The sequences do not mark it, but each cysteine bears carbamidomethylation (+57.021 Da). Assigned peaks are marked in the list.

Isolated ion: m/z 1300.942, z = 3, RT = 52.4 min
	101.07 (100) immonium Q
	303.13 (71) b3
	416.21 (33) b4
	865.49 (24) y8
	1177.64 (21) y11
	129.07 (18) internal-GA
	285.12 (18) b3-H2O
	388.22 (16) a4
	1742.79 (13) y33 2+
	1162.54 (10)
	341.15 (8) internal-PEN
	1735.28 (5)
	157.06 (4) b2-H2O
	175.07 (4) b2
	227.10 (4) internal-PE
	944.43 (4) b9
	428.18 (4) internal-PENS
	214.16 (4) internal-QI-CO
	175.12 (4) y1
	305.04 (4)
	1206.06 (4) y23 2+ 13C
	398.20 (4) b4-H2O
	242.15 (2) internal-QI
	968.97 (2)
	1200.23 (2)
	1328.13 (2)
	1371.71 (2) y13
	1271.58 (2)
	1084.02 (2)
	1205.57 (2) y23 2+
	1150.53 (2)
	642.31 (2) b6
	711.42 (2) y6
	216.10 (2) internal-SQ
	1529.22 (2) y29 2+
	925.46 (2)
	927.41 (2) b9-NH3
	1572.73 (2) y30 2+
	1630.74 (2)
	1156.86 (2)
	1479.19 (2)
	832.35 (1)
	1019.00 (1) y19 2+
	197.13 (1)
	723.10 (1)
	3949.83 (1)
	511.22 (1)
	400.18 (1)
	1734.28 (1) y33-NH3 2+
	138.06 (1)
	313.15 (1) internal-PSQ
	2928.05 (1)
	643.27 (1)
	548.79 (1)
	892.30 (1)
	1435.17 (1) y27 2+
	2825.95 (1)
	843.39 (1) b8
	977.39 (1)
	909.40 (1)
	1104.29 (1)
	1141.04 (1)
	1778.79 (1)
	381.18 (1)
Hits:
1. SSQIPENSTSSQLMMNGATSSFENGHPSQPGPPQLTR as its M+1 isotope	probable, 90%
Modifications: none
Formula: C161H255N49O60S2
Calculated mass: 3898.7850 Da
Explained intensity: 87%
From protein: Zinc finger and BTB domain-containing protein 5 (ZBTB5, O15062)
Observed mass: 3899.804 Da (M+1 peak)

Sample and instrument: Species: Homo sapiens. Sample conditions: strain: U2OS; material: cells; method: Q Exactive HF; fraction: F2. The proteins were cleaved with trypsin. Fragmentation type: HCD.